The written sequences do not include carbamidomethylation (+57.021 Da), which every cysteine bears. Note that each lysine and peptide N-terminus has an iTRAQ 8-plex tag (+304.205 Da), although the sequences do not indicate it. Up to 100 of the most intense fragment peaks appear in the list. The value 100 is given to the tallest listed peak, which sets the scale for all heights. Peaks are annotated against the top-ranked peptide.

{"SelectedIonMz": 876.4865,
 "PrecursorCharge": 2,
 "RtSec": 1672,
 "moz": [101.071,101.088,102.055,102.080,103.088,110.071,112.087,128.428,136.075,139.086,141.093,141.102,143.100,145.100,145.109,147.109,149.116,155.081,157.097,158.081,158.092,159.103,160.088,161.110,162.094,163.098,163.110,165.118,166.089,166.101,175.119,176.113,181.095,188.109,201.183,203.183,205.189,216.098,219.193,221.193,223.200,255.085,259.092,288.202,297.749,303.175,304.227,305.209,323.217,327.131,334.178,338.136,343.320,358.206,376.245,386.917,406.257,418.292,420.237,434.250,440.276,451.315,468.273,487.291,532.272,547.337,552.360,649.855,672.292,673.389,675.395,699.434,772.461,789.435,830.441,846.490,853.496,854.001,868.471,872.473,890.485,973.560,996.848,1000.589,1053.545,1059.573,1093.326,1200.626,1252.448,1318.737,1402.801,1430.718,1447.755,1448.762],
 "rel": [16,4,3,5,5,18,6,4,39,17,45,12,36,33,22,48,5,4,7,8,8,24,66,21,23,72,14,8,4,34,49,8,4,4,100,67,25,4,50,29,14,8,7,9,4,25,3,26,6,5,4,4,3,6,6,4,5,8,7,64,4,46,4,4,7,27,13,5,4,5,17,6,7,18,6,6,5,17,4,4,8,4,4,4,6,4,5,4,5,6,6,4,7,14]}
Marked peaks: 434.250 b1; 451.315 y1; 136.075 Y immonium; 547.337 b2; 305.209 cleaved tag; 789.435 b4; 675.395 b3; 101.071 Q immonium; 552.360 y2; 890.485 b5; 699.434 y3; 1053.545 b6; 1318.737 y8; 406.257 a1; 872.473 b5-H2O; 1200.626 b7; 1059.573 y6-H2O; 102.055 E immonium
Top candidate: ELQNTYFTK [0.99]
PTMs: only the fixed ones | Chemical formula: C66[13C]14H126N18[15N]2O23 | Calculated monoisotopic mass: 1750.9715 Da | Precursor mass error: -7.5 ppm | Share of listed intensity explained: 21% | Backbone bonds with an ion: 8 of 8 | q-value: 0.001 | Protein: Phycobilisome 7.8 kDa linker polypeptide, allophycocyanin-associated, core (apcC, B0JRU6) | Protein positions: 21-29 | Taxon: Microcystis aeruginosa | Stretches of unproven order: none

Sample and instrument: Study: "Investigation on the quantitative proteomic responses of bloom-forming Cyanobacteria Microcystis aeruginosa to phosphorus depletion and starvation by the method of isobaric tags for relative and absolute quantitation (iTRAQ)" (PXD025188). Sample organism: Microcystis aeruginosa. Sample details: strain: FACHB-905; material: cells; medium: BG-11 with varied phosphorus; time: 7 days; mixed conditions: phosphorus 5.4 mg/L (2 replicates), 0.054 mg/L (3 replicates), 0 mg/L (3 replicates); fraction: SCX fraction 10. Digestion: trypsin. The instrument in this experiment was Q Exactive HF; ions were fragmented by HCD.